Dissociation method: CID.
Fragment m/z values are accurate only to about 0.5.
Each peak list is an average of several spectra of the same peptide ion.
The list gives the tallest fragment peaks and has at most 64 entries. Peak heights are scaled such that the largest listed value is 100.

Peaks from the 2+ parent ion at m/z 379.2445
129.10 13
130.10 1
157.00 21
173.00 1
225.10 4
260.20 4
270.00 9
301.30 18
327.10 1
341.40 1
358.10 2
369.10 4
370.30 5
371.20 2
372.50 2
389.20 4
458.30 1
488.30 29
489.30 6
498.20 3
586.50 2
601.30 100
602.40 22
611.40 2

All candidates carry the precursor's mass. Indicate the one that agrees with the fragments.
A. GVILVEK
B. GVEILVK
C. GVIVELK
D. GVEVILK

Option C: GVIVELK. b and y ions that find a matching peak: 6 for A, 4 for B, 10 for C and 6 for D.

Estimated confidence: almost certain
Matched peaks:
* 260.20 = y2 +LK
* 389.20 = y3 +E
* 488.30 = y4 +V
* 601.30 = y5 +I
* 301.30 = y5 2+
* 157.00 = b2 +GV
* 270.00 = b3 +I
* 369.10 = b4 +V
* 498.20 = b5 +E
* 611.40 = b6 +L
* 129.10 = a2 or y1-H2O
* 370.30 = precursor-H2O 2+
* 489.30 = y4 13C
* 602.40 = y5 13C